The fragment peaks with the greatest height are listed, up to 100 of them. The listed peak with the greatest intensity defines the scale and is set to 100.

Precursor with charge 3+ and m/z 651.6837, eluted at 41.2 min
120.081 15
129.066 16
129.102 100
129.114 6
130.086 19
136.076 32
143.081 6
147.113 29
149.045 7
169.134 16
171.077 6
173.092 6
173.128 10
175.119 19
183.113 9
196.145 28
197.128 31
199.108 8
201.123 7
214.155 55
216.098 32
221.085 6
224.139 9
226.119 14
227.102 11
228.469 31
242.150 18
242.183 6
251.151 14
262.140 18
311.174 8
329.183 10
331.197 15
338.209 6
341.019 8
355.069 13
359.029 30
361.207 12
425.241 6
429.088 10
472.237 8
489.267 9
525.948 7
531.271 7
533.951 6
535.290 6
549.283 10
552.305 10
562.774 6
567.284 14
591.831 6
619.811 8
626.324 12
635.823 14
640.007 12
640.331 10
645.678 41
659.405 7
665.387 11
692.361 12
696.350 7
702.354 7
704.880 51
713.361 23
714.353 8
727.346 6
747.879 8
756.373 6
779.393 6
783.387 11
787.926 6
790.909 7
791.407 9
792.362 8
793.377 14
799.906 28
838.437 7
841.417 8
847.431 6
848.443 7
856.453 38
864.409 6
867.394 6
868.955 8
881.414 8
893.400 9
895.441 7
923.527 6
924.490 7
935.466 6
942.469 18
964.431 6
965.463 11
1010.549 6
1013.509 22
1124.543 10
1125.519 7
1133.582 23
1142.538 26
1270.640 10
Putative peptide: QILSQLKEATQSHQVDK (99%)
Elemental formula: C83H141N25O29
Mass error: -1.8 ppm
Explained intensity: 45%
Cleavages seen: 14 of 16
Protein match: ATPase family AAA domain-containing protein 5 (ATAD5, Q96QE3)
Position in protein: 1166-1182
Measured neutral mass: 1952.029 Da
Stretches of unproven order: Q1-I2, S4-Q5
Fragment assignments:
129.10 → y1-H2O
130.09 → y1-NH3
147.11 → y1
214.16 → a2
224.14 → b2-H2O
242.15 → b2
262.14 → y2
311.17 → int. LSQ-H2O
329.18 → int. LSQ
338.21 → b3-NH3
361.21 → y3
425.24 → b4-NH3
472.24 → y4-NH3
489.27 → y4
552.31 → b5-H2O
562.77 → y10-H2O++
626.32 → y5
635.82 → y11++
645.68 → parent-H2O+++
692.36 → y12++
713.36 → y6
747.88 → y13-NH3++
787.93 → b14-H2O++
790.91 → y14-H2O++
791.41 → y14-NH3++
799.91 → y14++
841.42 → y7
856.45 → y15++
923.53 → b8-NH3
942.47 → y8
1013.51 → y9
1124.54 → y10-H2O
1125.52 → y10-NH3
1142.54 → y10
1270.64 → y11

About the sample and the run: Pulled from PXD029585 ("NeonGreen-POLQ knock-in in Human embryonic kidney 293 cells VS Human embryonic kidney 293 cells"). The sample was sourced from Homo sapiens. Sample conditions: strain: HEK-293T; material: nuclear extract; extract: mNeonGreen-Trap immunoprecipitation. Digested with trypsin. Instrument: Orbitrap Exploris 480 (fragmentation by HCD).